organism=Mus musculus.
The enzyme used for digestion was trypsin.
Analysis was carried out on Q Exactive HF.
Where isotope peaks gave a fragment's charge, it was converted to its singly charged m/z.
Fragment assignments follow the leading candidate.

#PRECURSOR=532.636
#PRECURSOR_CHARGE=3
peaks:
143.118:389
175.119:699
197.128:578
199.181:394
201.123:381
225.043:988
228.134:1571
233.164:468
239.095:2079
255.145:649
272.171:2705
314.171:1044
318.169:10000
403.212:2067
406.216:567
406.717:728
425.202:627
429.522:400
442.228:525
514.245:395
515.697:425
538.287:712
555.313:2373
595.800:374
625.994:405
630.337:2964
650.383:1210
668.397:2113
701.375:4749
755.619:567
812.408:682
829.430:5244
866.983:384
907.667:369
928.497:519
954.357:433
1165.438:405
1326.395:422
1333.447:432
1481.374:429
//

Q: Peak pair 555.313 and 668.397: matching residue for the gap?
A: That is a gap of 113.084, so it matches leucine or isoleucine (L/I) (residue mass 113.084).

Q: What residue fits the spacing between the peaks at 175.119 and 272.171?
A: A gap of 97.052 fits proline (P), residue mass 97.053.

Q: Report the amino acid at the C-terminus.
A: Arginine (R)

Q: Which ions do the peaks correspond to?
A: y_1 +R at 175.119 | y_2 +P at 272.171 | y_3 +M at 403.212 | y_5 +VQ at 630.337 | y_6 +A at 701.375 | y_7 +Q at 829.430 | y_8 +V at 928.497 | b_4 at 442.228 | b_5 +L at 555.313 | b_6 +L at 668.397 | y_2-NH3 at 255.145 | y_4-NH3 at 514.245 | y_7-NH3 at 812.408 | b_4-NH3 at 425.202 | b_5-NH3 at 538.287 | b_6-H2O at 650.383 | int(VQ) at 228.134 | int(LAE) at 314.171

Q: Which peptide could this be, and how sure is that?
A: QLAELLVQAVQMPR
Certainty: 99%

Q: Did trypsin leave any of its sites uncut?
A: No.